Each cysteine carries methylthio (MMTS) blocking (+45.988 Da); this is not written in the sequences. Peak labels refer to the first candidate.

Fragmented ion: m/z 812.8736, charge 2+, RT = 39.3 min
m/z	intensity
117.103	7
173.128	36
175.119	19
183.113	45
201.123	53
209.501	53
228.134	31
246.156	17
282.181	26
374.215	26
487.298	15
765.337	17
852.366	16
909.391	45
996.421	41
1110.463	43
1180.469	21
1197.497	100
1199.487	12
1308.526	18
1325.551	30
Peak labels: [(175.12, "y1"), (246.16, "y2"), (374.22, "y3"), (487.30, "y4"), (765.34, "y6"), (852.37, "y7"), (909.39, "y8"), (996.42, "y9"), (1110.46, "y10"), (1197.50, "y11"), (1325.55, "y12"), (201.12, "b2"), (1180.47, "y11-NH3"), (1308.53, "y12-NH3"), (183.11, "b2-H2O"), (282.18, "b3-H2O"), (173.13, "a2"), (228.13, "int(VQ)")]
Top candidate: VTVQSNSGSCEIQAR
Confidence in the match: very high
Calculated monoisotopic mass: 1623.7345 Da | Precursor error: -1.1 ppm | Matched intensity: 89% | Species: Caenorhabditis elegans

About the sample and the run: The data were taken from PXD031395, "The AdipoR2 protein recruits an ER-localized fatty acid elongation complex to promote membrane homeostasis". Species in the dataset: Caenorhabditis elegans and Homo sapiens. Conditions of this sample: material: whole worms; genotype: HA::PAQR-2 (endogenous tag); extract: anti-HA immunoprecipitate; method: Q Exactive HF, HCD. Digested with trypsin. Which fragmentation method? HCD.